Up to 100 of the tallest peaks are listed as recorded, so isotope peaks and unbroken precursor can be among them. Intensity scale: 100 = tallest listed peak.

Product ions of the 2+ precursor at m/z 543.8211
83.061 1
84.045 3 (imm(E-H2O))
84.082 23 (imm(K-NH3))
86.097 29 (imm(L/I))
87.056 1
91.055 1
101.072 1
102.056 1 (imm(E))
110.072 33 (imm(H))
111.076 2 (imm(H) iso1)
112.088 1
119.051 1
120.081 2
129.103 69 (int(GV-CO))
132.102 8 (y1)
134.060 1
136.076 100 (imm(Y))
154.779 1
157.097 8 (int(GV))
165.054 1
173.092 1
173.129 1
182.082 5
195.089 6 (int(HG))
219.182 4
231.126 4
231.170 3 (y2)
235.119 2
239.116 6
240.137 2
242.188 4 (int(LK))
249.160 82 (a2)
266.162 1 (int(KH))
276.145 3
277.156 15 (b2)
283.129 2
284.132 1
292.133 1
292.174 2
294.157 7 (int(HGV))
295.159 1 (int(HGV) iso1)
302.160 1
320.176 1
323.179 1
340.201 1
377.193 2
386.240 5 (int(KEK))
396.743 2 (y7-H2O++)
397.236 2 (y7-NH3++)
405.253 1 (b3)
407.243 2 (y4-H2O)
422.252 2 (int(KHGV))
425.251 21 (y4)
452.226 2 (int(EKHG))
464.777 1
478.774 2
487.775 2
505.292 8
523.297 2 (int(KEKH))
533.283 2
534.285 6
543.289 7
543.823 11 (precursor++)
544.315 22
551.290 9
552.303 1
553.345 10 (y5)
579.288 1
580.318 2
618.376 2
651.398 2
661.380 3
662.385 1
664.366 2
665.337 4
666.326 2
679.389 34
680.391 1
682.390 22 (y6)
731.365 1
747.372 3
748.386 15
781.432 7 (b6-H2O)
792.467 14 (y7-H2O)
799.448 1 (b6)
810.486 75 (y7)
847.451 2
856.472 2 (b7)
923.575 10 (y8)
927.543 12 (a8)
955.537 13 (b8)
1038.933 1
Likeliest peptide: YLKEKHGVI
Est. probability: 0.99
Modifications: none
Molecular formula: C51H83N13O13
Precursor mass error: +4.0 ppm
Share of listed intensity explained: 77%
Protein match: Dual specificity mitogen-activated protein kinase kinase 7 (MAP2K7, O14733)
Neutral mass: 1085.628 Da
Order not fixed by the main ion series: none

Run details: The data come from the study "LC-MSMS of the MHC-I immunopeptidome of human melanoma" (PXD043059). The sample is from Homo sapiens. The sample: extract: MHC class I immunoprecipitated peptides. Measurement was carried out with no protease digestion. Note that the instrument was orbitrap.